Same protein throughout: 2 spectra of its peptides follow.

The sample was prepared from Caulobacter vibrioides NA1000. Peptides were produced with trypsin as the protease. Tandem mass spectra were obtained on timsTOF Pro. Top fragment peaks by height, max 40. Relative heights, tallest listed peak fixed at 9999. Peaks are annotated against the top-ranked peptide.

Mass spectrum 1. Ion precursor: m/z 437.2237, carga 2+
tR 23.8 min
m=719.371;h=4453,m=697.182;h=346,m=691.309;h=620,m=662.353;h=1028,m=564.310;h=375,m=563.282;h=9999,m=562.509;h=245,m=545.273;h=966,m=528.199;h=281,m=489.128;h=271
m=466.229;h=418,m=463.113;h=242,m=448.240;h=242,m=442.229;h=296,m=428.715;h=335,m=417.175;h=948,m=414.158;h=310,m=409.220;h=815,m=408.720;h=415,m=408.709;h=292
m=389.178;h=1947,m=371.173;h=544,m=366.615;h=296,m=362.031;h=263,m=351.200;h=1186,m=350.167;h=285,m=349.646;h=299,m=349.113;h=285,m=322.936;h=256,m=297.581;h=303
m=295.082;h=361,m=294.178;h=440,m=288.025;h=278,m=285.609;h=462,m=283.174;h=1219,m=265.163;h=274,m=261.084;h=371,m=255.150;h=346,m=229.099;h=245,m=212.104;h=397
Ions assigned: 294.178 -> y2+, 351.200 -> y3+, 466.229 -> y4+, 563.282 -> y5+, 662.353 -> y6+, 719.371 -> y7+, 408.720 -> y8++, 212.104 -> b3+, 545.273 -> y5-H2O+, 428.715 -> parent-NH3++, 417.175 -> int. PDGF
ID: GPGVPDGFK - confident

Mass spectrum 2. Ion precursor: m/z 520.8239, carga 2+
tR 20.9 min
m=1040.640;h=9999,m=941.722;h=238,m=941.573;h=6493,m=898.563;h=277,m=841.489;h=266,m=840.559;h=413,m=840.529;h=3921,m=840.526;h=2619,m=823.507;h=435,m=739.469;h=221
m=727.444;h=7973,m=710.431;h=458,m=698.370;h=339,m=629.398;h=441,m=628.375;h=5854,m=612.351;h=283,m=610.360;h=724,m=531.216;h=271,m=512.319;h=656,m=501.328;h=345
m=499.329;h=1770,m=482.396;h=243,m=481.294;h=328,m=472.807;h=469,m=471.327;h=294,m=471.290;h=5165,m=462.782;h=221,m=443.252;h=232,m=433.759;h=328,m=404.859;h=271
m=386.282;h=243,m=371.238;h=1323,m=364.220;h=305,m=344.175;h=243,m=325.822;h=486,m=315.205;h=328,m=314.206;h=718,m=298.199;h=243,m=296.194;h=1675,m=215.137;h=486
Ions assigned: 371.238 -> y3+, 499.329 -> y4+, 628.375 -> y5+, 727.444 -> y6+, 840.529 -> y7+, 941.573 -> y8+, 471.290 -> y8++, 314.206 -> b3+, 610.360 -> y5-H2O+, 823.507 -> y7-NH3+, 296.194 -> b3-H2O+, 1040.640 -> parent+, 215.137 -> int. TL
ID: VTLVEKPVR - confident

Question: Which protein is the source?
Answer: Phenylalanine--tRNA ligase beta subunit (pheT, Q9A9E5).

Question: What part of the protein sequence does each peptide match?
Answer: VTLVEKPVR (103-111), GPGVPDGFK (751-759).

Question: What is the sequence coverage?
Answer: Residues covered: 18; residues in the protein: 799; coverage: 2%.